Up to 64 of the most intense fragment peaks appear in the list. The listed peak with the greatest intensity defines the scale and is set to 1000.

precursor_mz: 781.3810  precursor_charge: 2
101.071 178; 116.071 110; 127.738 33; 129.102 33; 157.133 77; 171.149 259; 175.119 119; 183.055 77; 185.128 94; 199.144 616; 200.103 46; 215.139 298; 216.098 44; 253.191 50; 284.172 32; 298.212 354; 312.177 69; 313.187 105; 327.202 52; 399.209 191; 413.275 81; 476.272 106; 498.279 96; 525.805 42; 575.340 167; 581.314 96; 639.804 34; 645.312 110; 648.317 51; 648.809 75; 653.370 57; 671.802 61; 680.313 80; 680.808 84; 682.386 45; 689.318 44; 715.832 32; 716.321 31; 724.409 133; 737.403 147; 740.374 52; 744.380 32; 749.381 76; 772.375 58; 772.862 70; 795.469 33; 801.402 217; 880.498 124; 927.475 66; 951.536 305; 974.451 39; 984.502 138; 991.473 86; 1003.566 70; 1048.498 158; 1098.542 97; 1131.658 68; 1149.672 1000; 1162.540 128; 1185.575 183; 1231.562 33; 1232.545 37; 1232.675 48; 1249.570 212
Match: LAQSNGW[+3.9949]GVM[+15.9949]VSHR - 90%
Modified residues: oxidation to kynurenine on W7 and oxidation on M10; Calculated mass: 1560.7467 Da; Error: +0.5 ppm; From protein: Beta-enolase (ENO3, P13929); Location: 359-372; Observed mass: 1560.747 Da; Stretches of unproven order: L1-A2
Labelled peaks: 175.119 -> y1, 312.177 -> y2, 399.209 -> y3, 498.279 -> y4, 645.312 -> y5, 744.380 -> y6, 801.402 -> y7, 991.473 -> y8, 1048.498 -> y9, 1162.540 -> y10, 1249.570 -> y11, 689.318 -> y12++, 185.128 -> b2, 313.187 -> b3, 581.314 -> y5-CH4SO, 737.403 -> y7-CH4SO, 927.475 -> y8-CH4SO, 974.451 -> y8-NH3, 984.502 -> y9-CH4SO, 1098.542 -> y10-CH4SO, 1185.575 -> y11-CH4SO, 1231.562 -> y11-H2O, 1232.545 -> y11-NH3, 680.313 -> y12-H2O++, 680.808 -> y12-NH3++, 715.832 -> y13-H2O++, 716.321 -> y13-NH3++, 157.133 -> a2, 749.381 -> precursor-CH4SO++, 772.375 -> precursor-H2O++, 772.862 -> precursor-NH3++, 101.071 -> Imm-Q

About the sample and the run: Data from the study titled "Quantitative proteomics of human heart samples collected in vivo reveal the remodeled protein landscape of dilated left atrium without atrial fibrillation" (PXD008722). Sample: Homo sapiens. Recorded for this sample: material: right atrium biopsy; clinical group: mitral valve regurgitation; fraction: 5. Digestion enzyme: trypsin. Instrument = Q Exactive; fragmentation = HCD.